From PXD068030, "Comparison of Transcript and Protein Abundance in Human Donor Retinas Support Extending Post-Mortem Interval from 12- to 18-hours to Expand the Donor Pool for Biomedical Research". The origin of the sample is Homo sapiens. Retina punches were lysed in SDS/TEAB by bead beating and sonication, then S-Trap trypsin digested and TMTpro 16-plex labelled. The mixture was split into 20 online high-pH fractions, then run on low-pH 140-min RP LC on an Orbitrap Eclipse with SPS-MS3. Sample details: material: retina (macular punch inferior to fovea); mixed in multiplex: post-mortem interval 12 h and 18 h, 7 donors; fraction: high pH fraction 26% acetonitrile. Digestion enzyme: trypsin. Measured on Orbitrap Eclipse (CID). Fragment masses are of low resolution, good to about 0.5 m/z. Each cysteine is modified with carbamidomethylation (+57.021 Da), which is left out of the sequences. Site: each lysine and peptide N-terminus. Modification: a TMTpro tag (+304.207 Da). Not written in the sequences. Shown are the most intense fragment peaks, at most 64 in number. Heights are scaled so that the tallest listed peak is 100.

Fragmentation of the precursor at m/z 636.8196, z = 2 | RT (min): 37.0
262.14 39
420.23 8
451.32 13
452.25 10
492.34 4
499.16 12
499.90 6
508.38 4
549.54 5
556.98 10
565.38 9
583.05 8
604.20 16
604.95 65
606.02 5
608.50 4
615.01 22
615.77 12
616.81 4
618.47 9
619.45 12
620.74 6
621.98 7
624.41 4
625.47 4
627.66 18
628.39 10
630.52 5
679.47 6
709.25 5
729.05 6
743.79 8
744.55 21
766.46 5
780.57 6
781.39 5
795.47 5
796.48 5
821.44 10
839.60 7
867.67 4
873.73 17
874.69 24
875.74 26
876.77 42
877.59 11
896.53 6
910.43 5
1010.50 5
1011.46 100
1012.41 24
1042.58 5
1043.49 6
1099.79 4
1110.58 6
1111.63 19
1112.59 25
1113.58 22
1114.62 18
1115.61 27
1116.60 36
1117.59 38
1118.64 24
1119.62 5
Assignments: 262.14 is y2 +SR | 565.38 is b2 +FI | 679.47 is b3 +N | 839.60 is b4 +C | 896.53 is b5 +G | 1011.46 is b6 +D | 821.44 is y7 or b4-H2O | 627.66 is p-H2O++ | 1012.41 is b6 isotope
Peptide call: FINCGDSR
Confidence: 98%
Formula: C47[13C]7H86N14[15N]2O17S
Theoretical neutral mass: 1271.6253 Da
Backbone bonds with an ion: 5 of 7
Observed mass: 1271.625 Da